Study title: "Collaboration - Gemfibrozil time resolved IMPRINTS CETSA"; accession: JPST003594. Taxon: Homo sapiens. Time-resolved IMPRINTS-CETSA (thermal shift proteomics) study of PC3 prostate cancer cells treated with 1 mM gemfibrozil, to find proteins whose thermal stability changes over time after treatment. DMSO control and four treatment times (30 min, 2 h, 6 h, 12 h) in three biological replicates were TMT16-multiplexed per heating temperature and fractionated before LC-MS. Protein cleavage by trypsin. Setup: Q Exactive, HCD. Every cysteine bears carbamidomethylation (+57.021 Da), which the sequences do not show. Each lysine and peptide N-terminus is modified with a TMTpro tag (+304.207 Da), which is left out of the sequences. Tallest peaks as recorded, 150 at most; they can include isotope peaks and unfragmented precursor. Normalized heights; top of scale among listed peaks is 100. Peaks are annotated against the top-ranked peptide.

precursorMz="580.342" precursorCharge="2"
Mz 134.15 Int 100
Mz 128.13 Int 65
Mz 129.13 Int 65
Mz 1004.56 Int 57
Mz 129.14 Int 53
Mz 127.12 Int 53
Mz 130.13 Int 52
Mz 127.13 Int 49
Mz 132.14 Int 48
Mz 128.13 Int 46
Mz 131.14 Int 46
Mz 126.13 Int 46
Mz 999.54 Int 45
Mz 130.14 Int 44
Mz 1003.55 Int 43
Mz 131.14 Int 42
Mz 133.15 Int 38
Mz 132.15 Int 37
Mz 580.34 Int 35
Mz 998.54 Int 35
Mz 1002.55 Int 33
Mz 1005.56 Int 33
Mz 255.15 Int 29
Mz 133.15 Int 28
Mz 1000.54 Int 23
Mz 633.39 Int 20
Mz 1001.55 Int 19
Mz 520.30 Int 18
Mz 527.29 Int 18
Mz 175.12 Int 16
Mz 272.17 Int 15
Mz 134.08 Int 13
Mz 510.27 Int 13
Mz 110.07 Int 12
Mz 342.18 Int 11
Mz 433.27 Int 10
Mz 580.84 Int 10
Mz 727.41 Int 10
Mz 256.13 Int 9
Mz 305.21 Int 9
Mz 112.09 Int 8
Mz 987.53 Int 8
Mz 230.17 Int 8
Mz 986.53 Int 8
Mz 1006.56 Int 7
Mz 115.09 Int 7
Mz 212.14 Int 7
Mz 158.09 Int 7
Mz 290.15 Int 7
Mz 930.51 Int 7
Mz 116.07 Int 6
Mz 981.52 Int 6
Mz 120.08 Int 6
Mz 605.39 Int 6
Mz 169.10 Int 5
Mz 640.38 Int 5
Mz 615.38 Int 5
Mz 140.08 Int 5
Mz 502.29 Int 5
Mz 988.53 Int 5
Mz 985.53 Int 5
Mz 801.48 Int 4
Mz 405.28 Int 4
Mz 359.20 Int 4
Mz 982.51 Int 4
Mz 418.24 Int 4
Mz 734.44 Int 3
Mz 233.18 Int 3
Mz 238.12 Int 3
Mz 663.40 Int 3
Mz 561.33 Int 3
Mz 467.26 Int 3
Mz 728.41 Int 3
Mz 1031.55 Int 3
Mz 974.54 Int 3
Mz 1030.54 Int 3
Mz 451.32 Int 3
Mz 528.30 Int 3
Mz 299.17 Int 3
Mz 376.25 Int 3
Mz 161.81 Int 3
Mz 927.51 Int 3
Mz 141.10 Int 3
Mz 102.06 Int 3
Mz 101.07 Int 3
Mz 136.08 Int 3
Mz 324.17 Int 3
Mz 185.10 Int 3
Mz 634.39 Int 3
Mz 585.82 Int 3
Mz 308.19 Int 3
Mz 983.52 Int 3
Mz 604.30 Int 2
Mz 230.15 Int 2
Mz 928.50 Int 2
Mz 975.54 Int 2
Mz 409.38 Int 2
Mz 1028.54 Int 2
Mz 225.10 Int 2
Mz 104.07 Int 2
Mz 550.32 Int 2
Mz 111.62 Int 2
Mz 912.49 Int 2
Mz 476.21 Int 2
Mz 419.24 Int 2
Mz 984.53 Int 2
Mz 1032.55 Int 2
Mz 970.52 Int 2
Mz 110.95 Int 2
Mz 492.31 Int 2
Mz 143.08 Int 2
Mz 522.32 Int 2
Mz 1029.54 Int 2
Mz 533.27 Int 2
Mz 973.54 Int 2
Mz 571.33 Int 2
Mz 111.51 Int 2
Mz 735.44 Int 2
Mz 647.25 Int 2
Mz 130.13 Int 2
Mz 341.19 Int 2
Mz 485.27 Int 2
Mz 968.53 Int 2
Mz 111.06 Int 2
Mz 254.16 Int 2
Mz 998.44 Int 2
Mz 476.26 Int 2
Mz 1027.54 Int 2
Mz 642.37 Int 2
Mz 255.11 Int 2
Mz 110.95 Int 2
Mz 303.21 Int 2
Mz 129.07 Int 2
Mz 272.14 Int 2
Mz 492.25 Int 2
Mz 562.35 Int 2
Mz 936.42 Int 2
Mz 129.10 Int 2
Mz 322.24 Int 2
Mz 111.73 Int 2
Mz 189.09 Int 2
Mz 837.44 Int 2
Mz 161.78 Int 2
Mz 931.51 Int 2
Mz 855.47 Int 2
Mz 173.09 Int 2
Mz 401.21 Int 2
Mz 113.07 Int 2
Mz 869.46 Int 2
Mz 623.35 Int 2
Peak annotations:
175.12,y(1) +R
272.17,y(2) +P
359.20,y(3) +S
527.29,y(5) +PA
640.38,y(6) +L
727.41,y(7) +S
433.27,b(1) +Q
520.30,b(2) +S
633.39,b(3) +L
801.48,b(5) +PA
158.09,y(1)-NH3
254.16,y(2)-H2O
255.15,y(2)-NH3
341.19,y(3)-H2O
342.18,y(3)-NH3
510.27,y(5)-NH3
623.35,y(6)-NH3
502.29,b(2)-H2O
615.38,b(3)-H2O
405.28,a(1)
492.31,a(2)
605.39,a(3)
571.33,precursor-H2O^2+
580.34,precursor^2+
238.12,int PAS-H2O
256.13,int PAS
101.07,imm(Q)
112.09,imm(R-NH3)
305.21,tag ion
126.13,tag reporter
127.12,tag reporter
127.13,tag reporter
128.13,tag reporter
128.13,tag reporter
129.13,tag reporter
129.14,tag reporter
130.13,tag reporter
130.13,tag reporter
130.14,tag reporter
131.14,tag reporter
131.14,tag reporter
132.14,tag reporter
132.15,tag reporter
133.15,tag reporter
133.15,tag reporter
134.15,tag reporter
528.30,y(5) iso1
580.84,precursor^2+ iso1
634.39,b(3) iso1
728.41,y(7) iso1
Sequence: QSLPASPR - 99%
Mods: only the fixed ones
Elemental formula: C44[13C]7H87N13[15N]2O15
Explained intensity: 66%
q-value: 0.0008
From protein: MAP7 domain-containing protein 1 (MAP7D1, Q3KQU3)
Position in protein: 441-448
Neutral mass: 1158.669 Da
Residues whose order the peaks leave open: P4-A5